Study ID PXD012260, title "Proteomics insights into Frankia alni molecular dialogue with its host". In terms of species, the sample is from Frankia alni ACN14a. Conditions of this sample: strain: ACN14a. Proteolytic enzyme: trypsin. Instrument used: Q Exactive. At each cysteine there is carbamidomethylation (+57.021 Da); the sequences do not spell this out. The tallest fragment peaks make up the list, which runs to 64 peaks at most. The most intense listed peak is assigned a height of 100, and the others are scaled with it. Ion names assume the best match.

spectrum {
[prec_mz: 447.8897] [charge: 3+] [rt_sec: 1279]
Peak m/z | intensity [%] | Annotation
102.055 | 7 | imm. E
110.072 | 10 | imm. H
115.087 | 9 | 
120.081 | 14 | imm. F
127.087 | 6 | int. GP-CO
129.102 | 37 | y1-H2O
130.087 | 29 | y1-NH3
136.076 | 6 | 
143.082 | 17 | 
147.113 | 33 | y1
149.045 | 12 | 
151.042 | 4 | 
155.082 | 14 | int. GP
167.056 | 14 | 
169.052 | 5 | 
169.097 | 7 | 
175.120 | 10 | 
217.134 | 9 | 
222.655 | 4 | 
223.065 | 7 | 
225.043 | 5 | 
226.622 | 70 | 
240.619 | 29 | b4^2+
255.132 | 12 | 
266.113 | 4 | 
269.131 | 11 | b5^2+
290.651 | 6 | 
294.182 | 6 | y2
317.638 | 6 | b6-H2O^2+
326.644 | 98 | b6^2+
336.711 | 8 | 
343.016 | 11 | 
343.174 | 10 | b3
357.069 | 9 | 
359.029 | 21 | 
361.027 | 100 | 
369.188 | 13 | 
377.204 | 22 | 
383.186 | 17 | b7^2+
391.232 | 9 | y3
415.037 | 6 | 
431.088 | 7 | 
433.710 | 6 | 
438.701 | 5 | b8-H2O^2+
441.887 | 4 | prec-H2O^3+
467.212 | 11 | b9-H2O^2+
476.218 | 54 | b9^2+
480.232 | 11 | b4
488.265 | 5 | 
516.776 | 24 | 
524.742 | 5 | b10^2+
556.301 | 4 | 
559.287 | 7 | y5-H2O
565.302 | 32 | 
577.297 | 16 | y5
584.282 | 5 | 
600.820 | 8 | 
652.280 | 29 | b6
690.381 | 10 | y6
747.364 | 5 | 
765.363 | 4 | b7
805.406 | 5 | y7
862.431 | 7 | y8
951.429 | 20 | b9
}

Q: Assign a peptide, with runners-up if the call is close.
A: ARDHGDLEGPFK, probability 99%

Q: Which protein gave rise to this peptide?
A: Protein GrpE (grpE, Q0RBC3), residues 100 to 111.

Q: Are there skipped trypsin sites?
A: 1, namely after R2.

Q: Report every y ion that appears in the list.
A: y1, y2, y3, y5, y6, y7 and y8.

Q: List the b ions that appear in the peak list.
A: b3, b4, b5, b6, b7, b9 and b10.